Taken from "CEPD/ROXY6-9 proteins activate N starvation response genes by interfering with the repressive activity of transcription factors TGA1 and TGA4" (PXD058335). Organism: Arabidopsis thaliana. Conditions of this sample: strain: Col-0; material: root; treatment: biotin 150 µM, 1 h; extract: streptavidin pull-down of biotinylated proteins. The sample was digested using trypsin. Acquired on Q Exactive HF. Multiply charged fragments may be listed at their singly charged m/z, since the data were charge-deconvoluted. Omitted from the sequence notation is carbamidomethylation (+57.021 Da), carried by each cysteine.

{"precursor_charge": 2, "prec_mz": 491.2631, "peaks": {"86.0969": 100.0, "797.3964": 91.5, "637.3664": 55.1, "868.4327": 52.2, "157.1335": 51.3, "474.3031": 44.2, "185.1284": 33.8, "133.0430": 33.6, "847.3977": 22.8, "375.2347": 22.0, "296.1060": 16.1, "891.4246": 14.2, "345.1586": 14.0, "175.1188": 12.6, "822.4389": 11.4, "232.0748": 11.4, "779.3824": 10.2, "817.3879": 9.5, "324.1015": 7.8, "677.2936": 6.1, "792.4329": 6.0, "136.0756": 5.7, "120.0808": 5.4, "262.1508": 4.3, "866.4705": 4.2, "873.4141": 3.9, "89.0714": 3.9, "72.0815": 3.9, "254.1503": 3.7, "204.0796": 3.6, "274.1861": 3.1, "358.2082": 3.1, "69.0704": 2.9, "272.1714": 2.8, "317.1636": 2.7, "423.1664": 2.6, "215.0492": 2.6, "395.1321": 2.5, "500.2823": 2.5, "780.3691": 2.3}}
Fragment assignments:
* 175.1188 = y1+ +R
* 274.1861 = y2+ +V
* 375.2347 = y3+ +T
* 474.3031 = y4+ +V
* 637.3664 = y5+ +Y
* 797.3964 = y6+ +C
* 868.4327 = y7+ +A
* 185.1284 = b2+ +IA
* 345.1586 = b3+ +C
* 358.2082 = y3-NH3+
* 779.3824 = y6-H2O+
* 780.3691 = y6-NH3+
* 157.1335 = a2+
* 317.1636 = a3+
* 204.0796 = internal AC-CO
* 232.0748 = internal AC
* 296.1060 = internal CY-CO
* 324.1015 = internal CY
* 423.1664 = internal CYV
* 72.0815 = imm. V
* 86.0969 = imm. L/I
* 133.0430 = imm. C(cam)
* 136.0756 = imm. Y
Proposed peptide: IACYVTVR
Reliability: confident
Modified residues: only the fixed ones; Calculated mass: 980.5113 Da; Mass error: +0.3 ppm; Intensity explained: 84%; Bond coverage: 7 of 7; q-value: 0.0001